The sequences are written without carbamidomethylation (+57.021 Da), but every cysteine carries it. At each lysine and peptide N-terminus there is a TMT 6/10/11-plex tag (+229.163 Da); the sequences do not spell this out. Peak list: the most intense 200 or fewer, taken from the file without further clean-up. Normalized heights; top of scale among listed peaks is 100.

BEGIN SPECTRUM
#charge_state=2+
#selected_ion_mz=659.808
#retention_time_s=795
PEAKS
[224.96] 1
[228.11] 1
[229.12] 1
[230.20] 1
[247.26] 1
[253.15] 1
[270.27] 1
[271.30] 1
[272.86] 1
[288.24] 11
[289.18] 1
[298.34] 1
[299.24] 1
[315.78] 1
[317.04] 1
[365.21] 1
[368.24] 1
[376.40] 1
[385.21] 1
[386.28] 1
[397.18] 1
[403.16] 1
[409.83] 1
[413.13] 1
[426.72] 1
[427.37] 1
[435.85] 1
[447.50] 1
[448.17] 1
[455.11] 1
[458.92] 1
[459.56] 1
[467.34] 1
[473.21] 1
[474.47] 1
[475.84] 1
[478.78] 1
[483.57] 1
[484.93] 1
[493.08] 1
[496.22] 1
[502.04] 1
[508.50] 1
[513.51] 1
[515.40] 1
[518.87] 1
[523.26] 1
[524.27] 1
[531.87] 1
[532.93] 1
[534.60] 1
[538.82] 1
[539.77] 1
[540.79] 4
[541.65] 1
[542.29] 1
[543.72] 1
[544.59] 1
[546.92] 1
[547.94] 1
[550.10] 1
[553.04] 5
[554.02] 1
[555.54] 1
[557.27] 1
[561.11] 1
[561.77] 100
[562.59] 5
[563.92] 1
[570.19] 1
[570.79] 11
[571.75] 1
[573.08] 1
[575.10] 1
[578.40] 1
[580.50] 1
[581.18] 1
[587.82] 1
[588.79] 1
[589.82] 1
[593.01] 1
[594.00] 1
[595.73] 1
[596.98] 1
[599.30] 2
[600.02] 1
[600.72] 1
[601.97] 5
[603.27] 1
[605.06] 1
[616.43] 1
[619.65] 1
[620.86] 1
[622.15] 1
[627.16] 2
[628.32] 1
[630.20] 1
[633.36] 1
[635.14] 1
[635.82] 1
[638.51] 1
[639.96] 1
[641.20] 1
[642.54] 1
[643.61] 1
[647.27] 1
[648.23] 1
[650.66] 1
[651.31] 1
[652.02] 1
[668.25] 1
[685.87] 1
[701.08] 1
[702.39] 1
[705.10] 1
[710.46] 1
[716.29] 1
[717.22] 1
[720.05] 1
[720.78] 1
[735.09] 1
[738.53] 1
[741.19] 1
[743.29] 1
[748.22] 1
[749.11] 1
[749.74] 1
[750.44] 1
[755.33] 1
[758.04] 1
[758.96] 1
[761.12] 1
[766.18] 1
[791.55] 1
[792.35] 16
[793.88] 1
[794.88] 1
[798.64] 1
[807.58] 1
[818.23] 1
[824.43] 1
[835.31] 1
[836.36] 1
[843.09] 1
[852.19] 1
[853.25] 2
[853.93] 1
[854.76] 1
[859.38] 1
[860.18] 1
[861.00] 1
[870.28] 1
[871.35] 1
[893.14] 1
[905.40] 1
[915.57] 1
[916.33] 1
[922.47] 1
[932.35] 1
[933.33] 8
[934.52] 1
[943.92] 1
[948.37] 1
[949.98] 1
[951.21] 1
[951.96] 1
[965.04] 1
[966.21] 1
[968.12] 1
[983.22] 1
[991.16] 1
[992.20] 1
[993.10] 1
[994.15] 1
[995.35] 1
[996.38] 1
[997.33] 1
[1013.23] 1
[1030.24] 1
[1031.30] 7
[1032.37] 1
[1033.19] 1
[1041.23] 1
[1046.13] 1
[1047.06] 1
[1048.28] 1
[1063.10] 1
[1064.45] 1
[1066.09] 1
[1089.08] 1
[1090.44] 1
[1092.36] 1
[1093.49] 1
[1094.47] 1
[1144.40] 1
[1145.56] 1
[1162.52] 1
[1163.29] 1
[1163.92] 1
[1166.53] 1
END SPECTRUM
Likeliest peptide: S(ph)RS(ph)PVDLR - 0.90
Mods: phosphorylation on S1 and phosphorylation on S3
Matched intensity: 13%
From protein: Serine/threonine-protein kinase PRP4 homolog (PRP4K, Q13523)
Measured neutral mass: 1317.601 Da
Stretches of unproven order: S1-R2, S3-D6, L7-R8
Peak identities:
m/z 288.24: y2+
m/z 553.04: b2+
m/z 554.02: b2+ iso1
m/z 933.33: b6-H3PO4+
m/z 934.52: b6-H3PO4+ iso1
m/z 1031.30: b6+
m/z 1032.37: b6+ iso1

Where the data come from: The sample analysed here came from Homo sapiens. Sample conditions: strain: HEK293T; material: cells; extract: phosphopeptide enrichment (Fe-NTA); fraction: 2. Proteins were proteolysed with trypsin. MS/MS on Orbitrap Fusion Lumos, fragmentation by CID. MS2 resolution: low (0.5 m/z tolerance).